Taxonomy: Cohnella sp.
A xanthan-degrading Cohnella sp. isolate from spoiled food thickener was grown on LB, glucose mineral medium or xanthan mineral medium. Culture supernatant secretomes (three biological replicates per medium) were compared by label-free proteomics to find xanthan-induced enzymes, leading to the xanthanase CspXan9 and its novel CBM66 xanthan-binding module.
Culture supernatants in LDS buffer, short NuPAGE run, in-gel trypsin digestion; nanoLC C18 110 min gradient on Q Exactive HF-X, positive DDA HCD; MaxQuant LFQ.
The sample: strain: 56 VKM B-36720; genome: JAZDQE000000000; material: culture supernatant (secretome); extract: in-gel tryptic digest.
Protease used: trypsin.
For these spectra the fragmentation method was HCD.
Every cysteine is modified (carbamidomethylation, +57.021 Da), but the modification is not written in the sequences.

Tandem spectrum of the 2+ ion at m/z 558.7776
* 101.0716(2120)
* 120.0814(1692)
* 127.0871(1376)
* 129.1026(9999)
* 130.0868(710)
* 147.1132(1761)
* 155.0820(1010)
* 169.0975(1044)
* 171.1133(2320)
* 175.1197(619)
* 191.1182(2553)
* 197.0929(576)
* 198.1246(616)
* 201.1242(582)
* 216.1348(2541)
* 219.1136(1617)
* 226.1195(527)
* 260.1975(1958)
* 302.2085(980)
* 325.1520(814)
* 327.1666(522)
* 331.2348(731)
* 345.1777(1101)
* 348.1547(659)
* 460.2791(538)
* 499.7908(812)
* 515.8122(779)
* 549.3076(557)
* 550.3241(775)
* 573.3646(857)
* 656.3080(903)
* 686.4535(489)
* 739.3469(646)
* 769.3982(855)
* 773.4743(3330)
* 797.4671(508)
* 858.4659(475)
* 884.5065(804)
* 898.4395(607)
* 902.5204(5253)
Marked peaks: y1 +K at 147.11, y6 at 656.31, y7 +I at 769.40, y8 +E at 898.44, b2 +AF at 219.11, b3 +E at 348.15, y1-H2O at 129.10, y1-NH3 at 130.09, y2-NH3 at 201.12, a2 at 191.12, imm(F) at 120.08
Plausible peptides:
#1 AFEIGM[Oxidation]AYAK 90%
Mods: oxidation on M6
Molecular formula: C51H77N11O15S
Calculated monoisotopic mass: 1115.5321 Da
Error: +7.6 ppm
Bonds covered: 4 of 9
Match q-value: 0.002
Neutral mass: 1115.541 Da